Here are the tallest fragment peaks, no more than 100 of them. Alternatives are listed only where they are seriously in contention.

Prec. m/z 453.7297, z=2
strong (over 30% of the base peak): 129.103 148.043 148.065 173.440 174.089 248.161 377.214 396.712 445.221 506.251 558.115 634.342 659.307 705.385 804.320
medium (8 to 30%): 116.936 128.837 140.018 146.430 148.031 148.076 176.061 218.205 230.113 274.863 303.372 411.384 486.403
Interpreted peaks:
- 129.103: y1-H2O
- 174.089: a2
- 248.161: y2
- 396.712: y7++
- 445.221: p-NH3++
- 506.251: y4
- 634.342: y5
- 659.307: b6
- 705.385: y6
Assignment: NSAKEETK, probability 99%
Modified residues: none
Share of listed intensity explained: 47%
Bonds covered: 5 of 7
Protein match: Heat shock 70 kDa protein 14 (HSPA14, Q0VDF9)
Precursor neutral mass: 905.445 Da
Residues whose order the peaks leave open: T7-K8

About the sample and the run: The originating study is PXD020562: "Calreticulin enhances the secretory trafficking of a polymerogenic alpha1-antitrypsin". The sample under study is from Homo sapiens. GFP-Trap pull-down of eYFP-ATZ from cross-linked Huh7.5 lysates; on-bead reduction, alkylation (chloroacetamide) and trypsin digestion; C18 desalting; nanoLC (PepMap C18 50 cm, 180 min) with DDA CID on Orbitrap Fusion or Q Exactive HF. Sample conditions: strain: Huh7.5; material: hepatoma cells; treatment: transfected with eYFP-ATZ; extract: GFP-Trap pull-down of eYFP-ATZ. Proteolysis: trypsin. Method used for fragmentation: HCD.